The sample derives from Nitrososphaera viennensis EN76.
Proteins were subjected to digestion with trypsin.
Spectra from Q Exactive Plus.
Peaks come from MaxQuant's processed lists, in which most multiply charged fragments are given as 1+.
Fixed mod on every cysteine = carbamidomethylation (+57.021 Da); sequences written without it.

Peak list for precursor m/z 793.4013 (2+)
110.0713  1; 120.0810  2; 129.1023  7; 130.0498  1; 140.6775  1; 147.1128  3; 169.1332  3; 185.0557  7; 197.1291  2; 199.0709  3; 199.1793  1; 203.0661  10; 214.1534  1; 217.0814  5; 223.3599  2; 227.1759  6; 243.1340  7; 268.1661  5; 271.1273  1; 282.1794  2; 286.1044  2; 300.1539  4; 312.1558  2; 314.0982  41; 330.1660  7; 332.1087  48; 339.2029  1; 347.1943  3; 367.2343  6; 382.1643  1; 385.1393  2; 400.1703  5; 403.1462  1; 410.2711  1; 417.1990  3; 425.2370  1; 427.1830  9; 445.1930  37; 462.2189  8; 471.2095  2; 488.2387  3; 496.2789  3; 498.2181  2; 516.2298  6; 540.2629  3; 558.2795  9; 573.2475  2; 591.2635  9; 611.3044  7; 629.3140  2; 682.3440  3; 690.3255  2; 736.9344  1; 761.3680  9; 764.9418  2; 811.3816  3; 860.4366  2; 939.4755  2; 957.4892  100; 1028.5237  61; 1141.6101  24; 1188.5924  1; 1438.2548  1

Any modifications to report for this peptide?
No.

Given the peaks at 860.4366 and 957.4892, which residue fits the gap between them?
The step is 97.0526; proline (P) has residue mass 97.0528 and matches it.

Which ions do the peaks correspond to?
ion	m/z
y1	147.11
y3	347.19
y4	462.22
y5	591.26
y6	690.33
y7	761.37
y8	860.44
y9	957.49
y10	1028.52
y11	1141.61
b2	203.07
b3	332.11
b4	445.19
b5	558.28
b6	629.31
y1-H2O	129.10
y3-NH3	330.17
y5-H2O	573.25
y9-H2O	939.48
b2-H2O	185.06
b3-H2O	314.10
b4-H2O	427.18
b5-H2O	540.26
b6-H2O	611.30
a4	417.20
internal PV-CO	169.13
internal PV	197.13
internal SE-H2O	199.07
internal LL-CO	199.18
internal SE	217.08
internal LL	227.18
internal EL	243.13
internal APV	268.17
internal LAP	282.18
internal AVE	300.15
internal APVA	339.20
internal PVAV	367.23
internal PVAVE	496.28

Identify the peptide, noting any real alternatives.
{"DSELLAPVAVEDAEK": "99%"}

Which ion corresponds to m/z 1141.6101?
The identity of the m/z 1141.6101 peak is y11: the last 11 residues (LAPVAVEDAEK), charge 1+.

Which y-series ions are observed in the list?
y1, y3, y4, y5, y6, y7, y8, y9, y10 and y11.

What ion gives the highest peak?
You are looking at y9 at m/z 957.4892, which corresponds to the last 9 residues (PVAVEDAEK), charge 1+.

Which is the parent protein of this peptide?
Small ribosomal subunit protein eS4 (rps4e, A0A060HNA0), residues 105 to 119.